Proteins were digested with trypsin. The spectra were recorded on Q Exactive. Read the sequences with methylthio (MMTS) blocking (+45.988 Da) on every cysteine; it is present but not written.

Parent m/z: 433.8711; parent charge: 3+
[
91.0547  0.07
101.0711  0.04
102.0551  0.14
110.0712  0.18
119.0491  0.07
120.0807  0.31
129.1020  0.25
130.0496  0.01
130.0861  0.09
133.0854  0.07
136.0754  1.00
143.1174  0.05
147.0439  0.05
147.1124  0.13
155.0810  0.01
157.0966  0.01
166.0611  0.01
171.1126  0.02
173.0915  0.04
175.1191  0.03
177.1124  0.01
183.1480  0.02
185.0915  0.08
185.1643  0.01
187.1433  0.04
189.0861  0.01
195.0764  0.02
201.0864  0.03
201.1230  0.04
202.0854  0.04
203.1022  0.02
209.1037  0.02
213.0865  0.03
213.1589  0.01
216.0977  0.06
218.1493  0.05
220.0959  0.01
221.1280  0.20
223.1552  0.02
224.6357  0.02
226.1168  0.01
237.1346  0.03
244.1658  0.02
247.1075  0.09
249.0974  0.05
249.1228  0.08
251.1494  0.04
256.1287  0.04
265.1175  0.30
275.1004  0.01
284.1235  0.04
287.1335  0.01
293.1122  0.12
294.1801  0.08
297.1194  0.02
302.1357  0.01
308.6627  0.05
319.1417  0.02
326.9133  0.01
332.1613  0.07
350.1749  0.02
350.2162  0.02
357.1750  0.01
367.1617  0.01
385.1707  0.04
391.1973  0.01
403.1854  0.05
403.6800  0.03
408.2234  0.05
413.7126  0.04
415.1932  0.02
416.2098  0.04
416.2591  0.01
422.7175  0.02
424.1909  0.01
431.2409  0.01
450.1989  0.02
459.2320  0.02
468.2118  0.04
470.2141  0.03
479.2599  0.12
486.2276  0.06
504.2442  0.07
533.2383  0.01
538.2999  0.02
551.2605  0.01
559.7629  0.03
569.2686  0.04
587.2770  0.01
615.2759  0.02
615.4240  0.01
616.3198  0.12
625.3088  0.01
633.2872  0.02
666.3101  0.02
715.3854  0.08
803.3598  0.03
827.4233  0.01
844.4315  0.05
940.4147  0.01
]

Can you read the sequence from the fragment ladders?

For precursor m/z 433.8711 and charge 3+: neutral mass 1298.591 Da.

Reading the y ions from the C-terminus, with water plus a proton (19.018) as the start:
y1 147.1124: +128.0946 = K
y2 294.1801: +147.0677 = F
y3 408.2234: +114.0433 = N
y4 479.2599: +71.0365 = A
y5 616.3198: +137.0599 = H
y6 715.3854: +99.0656 = V
y7 844.4315: +129.0461 = E
Step from the last y ion to MH+: 455.17 = residues not identified by this step

Reading, N- to C-terminus: <gap 455.17>EVHANFK (unresolved stretches are given as masses).

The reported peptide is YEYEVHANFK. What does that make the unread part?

455.17: YEY, 455.169 by calculation
Whole peptide: calculated 1298.593 Da, measured 1298.591.

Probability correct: 99%
Annotation:
* 102.0551 = imm E
* 110.0712 = imm H
* 120.0807 = imm F
* 129.1020 = y1-H2O
* 130.0861 = y1-NH3
* 136.0754 = imm Y
* 147.1124 = y1
* 209.1037 = int. HA
* 237.1346 = int. VH
* 265.1175 = a2
* 275.1004 = b2-H2O
* 293.1122 = b2
* 294.1801 = y2
* 308.6627 = y5 2+
* 391.1973 = y3-NH3
* 408.2234 = y3
* 413.7126 = y7-H2O 2+
* 422.7175 = y7 2+
* 470.2141 = int. HANF
* 479.2599 = y4
* 504.2442 = y8 2+
* 559.7629 = y9-H2O 2+
* 616.3198 = y5
* 715.3854 = y6
* 844.4315 = y7